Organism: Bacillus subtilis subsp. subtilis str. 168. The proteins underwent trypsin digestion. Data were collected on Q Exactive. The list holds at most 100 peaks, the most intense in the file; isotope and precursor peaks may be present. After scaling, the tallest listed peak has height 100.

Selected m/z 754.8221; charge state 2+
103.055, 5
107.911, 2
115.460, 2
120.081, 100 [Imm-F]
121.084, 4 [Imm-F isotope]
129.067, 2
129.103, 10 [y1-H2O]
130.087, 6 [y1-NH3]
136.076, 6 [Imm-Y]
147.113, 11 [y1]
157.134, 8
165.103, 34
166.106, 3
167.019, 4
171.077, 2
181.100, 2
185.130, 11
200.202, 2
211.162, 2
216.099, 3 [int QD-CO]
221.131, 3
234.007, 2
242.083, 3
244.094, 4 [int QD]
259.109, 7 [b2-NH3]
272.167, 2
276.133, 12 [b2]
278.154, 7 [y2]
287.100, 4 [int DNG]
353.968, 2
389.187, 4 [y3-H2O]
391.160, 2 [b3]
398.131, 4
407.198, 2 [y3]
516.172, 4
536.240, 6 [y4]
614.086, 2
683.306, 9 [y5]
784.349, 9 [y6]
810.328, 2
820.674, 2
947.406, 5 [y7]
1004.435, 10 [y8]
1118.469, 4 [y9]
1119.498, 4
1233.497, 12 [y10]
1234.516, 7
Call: FQDNGYTFEEMK (prob. 99%)
Elemental formula: C67H93N15O23S | Calculated mass: 1507.6289 Da | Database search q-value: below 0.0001